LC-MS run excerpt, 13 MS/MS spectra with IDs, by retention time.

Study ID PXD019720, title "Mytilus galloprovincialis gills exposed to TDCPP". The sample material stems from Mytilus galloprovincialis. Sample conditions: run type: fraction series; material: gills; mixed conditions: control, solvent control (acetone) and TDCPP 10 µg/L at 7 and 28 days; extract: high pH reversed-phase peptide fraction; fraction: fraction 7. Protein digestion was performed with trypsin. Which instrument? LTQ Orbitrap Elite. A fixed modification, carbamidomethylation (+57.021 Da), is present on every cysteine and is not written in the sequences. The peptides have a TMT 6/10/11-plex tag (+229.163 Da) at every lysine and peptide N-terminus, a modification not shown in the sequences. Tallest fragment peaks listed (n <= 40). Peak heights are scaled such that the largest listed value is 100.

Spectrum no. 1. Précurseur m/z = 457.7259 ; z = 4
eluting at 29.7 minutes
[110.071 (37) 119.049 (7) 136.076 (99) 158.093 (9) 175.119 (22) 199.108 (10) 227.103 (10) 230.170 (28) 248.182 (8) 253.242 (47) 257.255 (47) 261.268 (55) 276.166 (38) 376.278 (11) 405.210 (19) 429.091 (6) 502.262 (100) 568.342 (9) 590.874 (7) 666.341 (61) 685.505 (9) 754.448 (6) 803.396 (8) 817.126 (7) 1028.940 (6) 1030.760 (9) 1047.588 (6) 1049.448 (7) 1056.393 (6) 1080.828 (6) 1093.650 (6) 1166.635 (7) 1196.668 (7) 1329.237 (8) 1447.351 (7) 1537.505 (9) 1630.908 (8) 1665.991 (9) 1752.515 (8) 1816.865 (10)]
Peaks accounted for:
y1: 175.119
y2: 276.166
y3: 405.210
y4: 502.262
b4: 666.341
b5: 803.396
y1-NH3: 158.093
PE-CO internal: 199.108
PE internal: 227.103
H immonium: 110.071
Y immonium: 136.076
tag ion: 230.170
Likeliest peptide: HSPDHSVSSYPETR - fairly confident
Calculated mass: 1826.8750 Da; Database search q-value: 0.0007; Protein: Doublecortin domain-containing protein (MGAL_10B071008, A0A8B6FVQ9); Protein positions: 131-144; Residues whose order the peaks leave open: H1-D4, S6-Y10

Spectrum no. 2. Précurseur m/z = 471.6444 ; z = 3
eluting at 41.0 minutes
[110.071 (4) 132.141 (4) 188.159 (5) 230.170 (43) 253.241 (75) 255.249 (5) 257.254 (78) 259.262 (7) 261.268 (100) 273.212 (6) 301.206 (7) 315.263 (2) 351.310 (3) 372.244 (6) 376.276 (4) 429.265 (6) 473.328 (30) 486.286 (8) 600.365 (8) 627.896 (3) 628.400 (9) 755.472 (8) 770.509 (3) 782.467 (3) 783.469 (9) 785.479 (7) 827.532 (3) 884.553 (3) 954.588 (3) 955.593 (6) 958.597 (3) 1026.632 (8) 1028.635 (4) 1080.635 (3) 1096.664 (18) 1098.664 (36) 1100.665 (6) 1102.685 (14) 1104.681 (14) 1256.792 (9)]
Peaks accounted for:
y1: 376.276
y2: 473.328
b1: 301.206
b2: 372.244
b3: 429.265
b4: 486.286
a1: 273.212
tag ion: 230.170
Likeliest peptide: AAGGPKPK - fairly confident
Calculated mass: 1411.9120 Da; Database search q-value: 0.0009; Protein: T-complex protein 1 subunit theta (MGAL_10B079740, A0A8B6CDY5); Protein positions: 529-536; Residues whose order the peaks leave open: P5-K6

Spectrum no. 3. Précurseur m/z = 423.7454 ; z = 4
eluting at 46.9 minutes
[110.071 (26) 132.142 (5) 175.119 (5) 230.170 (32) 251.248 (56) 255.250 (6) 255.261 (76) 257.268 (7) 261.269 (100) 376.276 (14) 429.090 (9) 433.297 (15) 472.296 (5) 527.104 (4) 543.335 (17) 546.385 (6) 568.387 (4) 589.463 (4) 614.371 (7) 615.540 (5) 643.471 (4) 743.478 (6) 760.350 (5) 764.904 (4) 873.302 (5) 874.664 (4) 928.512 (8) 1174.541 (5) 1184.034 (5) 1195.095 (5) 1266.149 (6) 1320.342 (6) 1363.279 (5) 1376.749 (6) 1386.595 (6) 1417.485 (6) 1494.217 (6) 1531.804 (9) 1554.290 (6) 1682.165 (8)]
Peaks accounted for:
y1: 376.276
y2: 433.297
y3: 546.385
b2: 472.296
b3: 543.335
b4: 614.371
H immonium: 110.071
tag ion: 230.170
Likeliest peptide: ELAAHGSHGGLGK - confident
Calculated mass: 1690.9520 Da; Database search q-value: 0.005; Protein: Uncharacterized protein (AM593_02236, A0A3L5TRE2); Protein positions: 95-107; Residues whose order the peaks leave open: E1-L2, H5-G10

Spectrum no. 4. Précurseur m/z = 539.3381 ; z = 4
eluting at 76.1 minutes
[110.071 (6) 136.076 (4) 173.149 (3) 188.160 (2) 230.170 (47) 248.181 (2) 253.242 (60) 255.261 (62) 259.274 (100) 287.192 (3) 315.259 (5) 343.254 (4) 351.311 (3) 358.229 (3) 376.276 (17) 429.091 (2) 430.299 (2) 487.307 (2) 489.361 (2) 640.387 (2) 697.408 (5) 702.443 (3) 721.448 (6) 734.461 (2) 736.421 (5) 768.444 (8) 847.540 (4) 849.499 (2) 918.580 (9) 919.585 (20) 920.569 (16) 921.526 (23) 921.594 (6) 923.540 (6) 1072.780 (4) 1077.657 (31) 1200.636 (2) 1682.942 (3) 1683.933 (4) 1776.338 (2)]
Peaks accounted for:
y1: 376.276
y3: 640.387
y4: 697.408
y5: 768.444
Y immonium: 136.076
tag ion: 230.170
Likeliest peptide: KVIKDDAGTYK - fairly confident
Calculated mass: 2153.3231 Da; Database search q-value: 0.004; Protein: Neural cell adhesion molecule (MGAL_10B029499, A0A8B6EE91); Protein positions: 273-283; Residues whose order the peaks leave open: K1-D6, T9-Y10

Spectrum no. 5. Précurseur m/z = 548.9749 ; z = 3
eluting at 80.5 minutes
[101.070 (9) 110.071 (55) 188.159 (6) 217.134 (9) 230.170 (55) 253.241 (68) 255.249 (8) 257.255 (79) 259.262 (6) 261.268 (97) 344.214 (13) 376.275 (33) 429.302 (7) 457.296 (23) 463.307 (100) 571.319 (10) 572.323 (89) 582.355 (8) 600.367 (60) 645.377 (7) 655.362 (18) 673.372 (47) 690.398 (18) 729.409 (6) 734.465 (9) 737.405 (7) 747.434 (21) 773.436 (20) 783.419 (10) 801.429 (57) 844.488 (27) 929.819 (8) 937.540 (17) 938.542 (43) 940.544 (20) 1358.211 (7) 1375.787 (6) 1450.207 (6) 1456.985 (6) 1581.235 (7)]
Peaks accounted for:
y1: 376.275
y2: 463.307
y3: 600.367
y4: 747.434
y5: 844.488
b1: 344.214
b2: 457.296
b3: 572.323
b4: 673.372
b5: 801.429
y3-H2O: 582.355
b4-H2O: 655.362
b5-H2O: 783.419
a2: 429.302
a4: 645.377
a5: 773.436
Q immonium: 101.070
H immonium: 110.071
tag ion: 230.170
Likeliest peptide: NIDTQPFHSK - confident
Calculated mass: 1643.9037 Da; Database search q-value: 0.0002; Protein: SCO-spondin (MGAL_10B040589, A0A8B6DPQ0); Protein positions: 695-704; Residues whose order the peaks leave open: none

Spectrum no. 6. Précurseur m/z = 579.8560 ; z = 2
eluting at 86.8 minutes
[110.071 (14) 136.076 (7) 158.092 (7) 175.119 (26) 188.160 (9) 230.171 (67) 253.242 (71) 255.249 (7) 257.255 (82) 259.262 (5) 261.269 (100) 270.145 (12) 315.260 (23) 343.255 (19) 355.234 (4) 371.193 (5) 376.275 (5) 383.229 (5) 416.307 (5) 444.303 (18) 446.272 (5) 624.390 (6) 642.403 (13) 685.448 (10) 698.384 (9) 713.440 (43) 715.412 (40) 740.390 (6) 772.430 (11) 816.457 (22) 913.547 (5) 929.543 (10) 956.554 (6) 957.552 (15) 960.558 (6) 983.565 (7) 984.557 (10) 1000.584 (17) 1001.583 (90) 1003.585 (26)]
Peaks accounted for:
y1: 175.119
y4: 446.272
y7: 715.412
y8: 816.457
b1: 343.255
b2: 444.303
b4: 642.403
b5: 713.440
y1-NH3: 158.092
y7-NH3: 698.384
b4-H2O: 624.390
a1: 315.260
a2: 416.307
a5: 685.448
PTA internal: 270.145
TPTA internal: 371.193
PTAI internal: 383.229
tag ion: 230.171
Likeliest peptide: LTPTAISAR - confident
Calculated mass: 1157.6971 Da; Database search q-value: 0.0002; Protein: Hemicentin (MGAL_10B014666, A0A8B6H3R2); Protein positions: 410-418; Residues whose order the peaks leave open: P3-T4, I6-A8

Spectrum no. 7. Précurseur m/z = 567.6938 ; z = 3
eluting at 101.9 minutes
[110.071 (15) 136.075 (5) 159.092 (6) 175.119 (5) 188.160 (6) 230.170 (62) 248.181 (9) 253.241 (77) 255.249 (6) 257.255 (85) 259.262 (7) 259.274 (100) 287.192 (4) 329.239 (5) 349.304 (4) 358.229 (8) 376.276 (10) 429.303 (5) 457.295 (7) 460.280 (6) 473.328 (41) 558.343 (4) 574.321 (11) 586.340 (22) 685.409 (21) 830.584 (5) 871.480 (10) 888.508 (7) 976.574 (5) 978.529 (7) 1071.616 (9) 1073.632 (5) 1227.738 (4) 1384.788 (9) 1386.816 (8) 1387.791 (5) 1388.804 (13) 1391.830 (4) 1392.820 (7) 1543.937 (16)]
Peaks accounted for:
y1: 376.276
y2: 473.328
y3: 830.584
b1: 287.192
b2: 358.229
b3: 457.295
b4: 586.340
b5: 685.409
b6: 871.480
a3: 429.303
a4: 558.343
W immonium: 159.092
tag ion: 230.170
Likeliest peptide: GAVEVWKPK - confident
Calculated mass: 1700.0594 Da; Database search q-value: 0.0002; Protein: LIM domain-binding protein 3 (MGAL_10B019870, A0A8B6FH76); Protein positions: 95-103; Residues whose order the peaks leave open: none

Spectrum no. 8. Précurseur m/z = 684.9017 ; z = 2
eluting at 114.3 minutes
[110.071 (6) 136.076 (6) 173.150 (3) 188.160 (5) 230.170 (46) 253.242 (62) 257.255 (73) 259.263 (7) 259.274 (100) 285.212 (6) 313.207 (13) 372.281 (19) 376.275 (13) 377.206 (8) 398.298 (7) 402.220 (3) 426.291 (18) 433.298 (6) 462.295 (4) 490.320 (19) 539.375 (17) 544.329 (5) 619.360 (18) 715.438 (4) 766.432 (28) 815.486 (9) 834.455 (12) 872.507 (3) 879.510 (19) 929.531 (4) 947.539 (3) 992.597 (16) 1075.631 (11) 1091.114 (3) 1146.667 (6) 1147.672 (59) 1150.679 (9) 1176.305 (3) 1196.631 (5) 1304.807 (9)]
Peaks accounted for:
y1: 376.275
y2: 433.298
y3: 490.320
y4: 619.360
y5: 766.432
y6: 879.510
y7: 992.597
b1: 377.206
b2-CH4SO: 426.291
b3-CH4SO: 539.375
b5-CH4SO: 815.486
b6-CH4SO: 872.507
b7-CH4SO: 929.531
a2: 462.295
tag ion: 230.170
Likeliest peptide: M(+15.99)IIFEGGK - confident
Calculated mass: 1367.7889 Da; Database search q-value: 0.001; Residues whose order the peaks leave open: none

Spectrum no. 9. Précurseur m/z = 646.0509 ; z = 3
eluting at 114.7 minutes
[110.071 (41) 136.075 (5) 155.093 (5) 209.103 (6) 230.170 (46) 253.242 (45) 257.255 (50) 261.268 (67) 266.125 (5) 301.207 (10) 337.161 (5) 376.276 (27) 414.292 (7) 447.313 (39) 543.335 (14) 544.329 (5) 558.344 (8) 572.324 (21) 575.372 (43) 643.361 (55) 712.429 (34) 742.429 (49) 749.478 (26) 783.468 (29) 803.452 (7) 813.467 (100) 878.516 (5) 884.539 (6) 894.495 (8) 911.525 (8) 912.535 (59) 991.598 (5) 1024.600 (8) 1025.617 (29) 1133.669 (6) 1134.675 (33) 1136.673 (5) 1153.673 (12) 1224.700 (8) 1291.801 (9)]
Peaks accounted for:
y1: 376.276
y2: 447.313
y3: 575.372
y4: 712.429
y5: 783.468
y6: 911.525
b3: 572.324
b4: 643.361
b5: 742.429
b6: 813.467
b7: 912.535
b8: 1025.617
b9: 1153.673
y3-NH3: 558.344
y6-NH3: 894.495
a3: 544.329
a7: 884.539
AH internal: 209.103
HQ internal: 266.125
QAH internal: 337.161
H immonium: 110.071
tag ion: 230.170
Likeliest peptide: VNEAVAVLQAHQAK - confident
Calculated mass: 1935.1307 Da; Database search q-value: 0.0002; Protein: Polyadenylate-binding protein (MGAL_10B075193, A0A8B6E1W6); Protein positions: 529-542; Residues whose order the peaks leave open: V1-E3

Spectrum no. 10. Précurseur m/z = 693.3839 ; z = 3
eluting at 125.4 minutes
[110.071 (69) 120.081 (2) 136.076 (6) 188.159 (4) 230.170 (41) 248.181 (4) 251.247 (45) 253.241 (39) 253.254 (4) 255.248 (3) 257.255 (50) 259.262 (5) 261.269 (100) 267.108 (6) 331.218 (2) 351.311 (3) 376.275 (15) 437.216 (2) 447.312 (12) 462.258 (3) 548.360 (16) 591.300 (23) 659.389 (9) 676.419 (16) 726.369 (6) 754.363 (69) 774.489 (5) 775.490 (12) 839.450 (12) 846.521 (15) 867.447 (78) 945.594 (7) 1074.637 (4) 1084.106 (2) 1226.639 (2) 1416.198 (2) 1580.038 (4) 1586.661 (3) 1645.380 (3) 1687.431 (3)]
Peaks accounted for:
y1: 376.275
y2: 447.312
y3: 548.360
y4: 676.419
y5: 775.490
y6: 846.521
y7: 945.594
y8: 1074.637
b1: 331.218
b2: 462.258
b3: 591.300
b4: 754.363
b5: 867.447
y4-NH3: 659.389
a4: 726.369
a5: 839.450
HE internal: 267.108
HEVA internal: 437.216
H immonium: 110.071
Y immonium: 136.076
tag ion: 230.170
Likeliest peptide: TMEYLHEVAVQTAK - confident
Calculated mass: 2077.1284 Da; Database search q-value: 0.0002; Protein: Trifunctional enzyme subunit alpha, mitochondrial (MGAL_10B033388, A0A8B6CMG1); Protein positions: 235-248; Residues whose order the peaks leave open: none

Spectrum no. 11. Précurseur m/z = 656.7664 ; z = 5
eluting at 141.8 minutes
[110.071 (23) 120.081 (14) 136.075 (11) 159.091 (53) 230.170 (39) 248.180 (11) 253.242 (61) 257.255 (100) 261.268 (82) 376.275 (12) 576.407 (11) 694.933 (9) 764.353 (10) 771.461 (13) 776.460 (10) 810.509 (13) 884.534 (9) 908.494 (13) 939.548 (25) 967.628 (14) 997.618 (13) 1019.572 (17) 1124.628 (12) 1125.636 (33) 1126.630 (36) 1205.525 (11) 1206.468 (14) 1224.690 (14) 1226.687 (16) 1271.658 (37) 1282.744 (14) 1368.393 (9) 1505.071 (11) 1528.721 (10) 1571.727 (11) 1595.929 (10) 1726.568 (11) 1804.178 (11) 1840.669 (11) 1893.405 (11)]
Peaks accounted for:
y1: 376.275
y4: 967.628
y6: 1282.744
y9: 1595.929
b4: 1019.572
b6: 1271.658
H immonium: 110.071
Y immonium: 136.075
W immonium: 159.091
tag ion: 230.170
Likeliest peptide: MWKDHDIQGDTLVWEAYKK - fairly confident
Calculated mass: 3278.7933 Da; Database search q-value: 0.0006; Protein: Reticulocalbin-3 (MGAL_10B092212B, A0A8B6GTW9); Protein positions: 144-162; Residues whose order the peaks leave open: M1-D4, H5-D6, I7-D10, T11-V13, W14-E15, A16-K18

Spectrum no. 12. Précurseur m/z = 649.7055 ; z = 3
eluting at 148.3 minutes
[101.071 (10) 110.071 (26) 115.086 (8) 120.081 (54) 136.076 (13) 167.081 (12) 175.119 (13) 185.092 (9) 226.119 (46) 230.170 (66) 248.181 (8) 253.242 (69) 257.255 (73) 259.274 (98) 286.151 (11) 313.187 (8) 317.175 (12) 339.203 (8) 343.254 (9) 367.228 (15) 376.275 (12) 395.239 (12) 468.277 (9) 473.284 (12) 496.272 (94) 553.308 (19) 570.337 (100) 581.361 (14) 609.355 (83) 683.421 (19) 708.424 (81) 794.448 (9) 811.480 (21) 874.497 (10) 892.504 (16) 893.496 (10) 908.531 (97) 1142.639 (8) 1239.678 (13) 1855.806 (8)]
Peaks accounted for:
y1: 175.119
y4: 473.284
y5: 570.337
y6: 683.421
y7: 811.480
y8: 908.531
y10: 1142.639
y11: 1239.678
b1: 367.228
b2: 496.272
b3: 609.355
b4: 708.424
b6: 892.504
y2-NH3: 286.151
y5-NH3: 553.308
y7-NH3: 794.448
b6-H2O: 874.497
a2: 468.277
a3: 581.361
PS-H2O internal: 167.081
PS internal: 185.092
PQ internal: 226.119
PQI internal: 339.203
Q immonium: 101.071
H immonium: 110.071
F immonium: 120.081
tag ion: 230.170
Likeliest peptide: HEIVPSFPQIPGLQR - confident
Calculated mass: 1946.0941 Da; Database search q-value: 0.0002; Protein: Uncharacterized protein (MGAL_10B087187, A0A8B6HFI2); Protein positions: 181-195; Residues whose order the peaks leave open: G12-Q14

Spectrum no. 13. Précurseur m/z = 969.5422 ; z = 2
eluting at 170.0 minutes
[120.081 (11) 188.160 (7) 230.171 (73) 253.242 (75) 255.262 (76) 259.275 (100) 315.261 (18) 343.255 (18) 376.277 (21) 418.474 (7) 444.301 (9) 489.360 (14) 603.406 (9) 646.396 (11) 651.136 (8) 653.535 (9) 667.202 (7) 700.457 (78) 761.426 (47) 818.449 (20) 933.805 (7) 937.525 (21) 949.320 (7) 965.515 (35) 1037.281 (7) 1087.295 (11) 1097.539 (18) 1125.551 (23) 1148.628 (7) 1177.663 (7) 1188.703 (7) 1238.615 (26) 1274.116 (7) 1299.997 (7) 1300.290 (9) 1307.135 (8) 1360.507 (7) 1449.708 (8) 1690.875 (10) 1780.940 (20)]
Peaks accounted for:
y1: 376.277
y2: 489.360
y3: 603.406
y4: 700.457
y8: 1177.663
b1: 343.255
b2: 444.301
b4: 646.396
b5: 761.426
b6: 818.449
b7: 965.515
b8: 1125.551
b9: 1238.615
a1: 315.261
a7: 937.525
F immonium: 120.081
tag ion: 230.171
Likeliest peptide: LTTTDGFCLPNLK - confident
Calculated mass: 1937.0698 Da; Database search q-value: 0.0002; Residues whose order the peaks leave open: none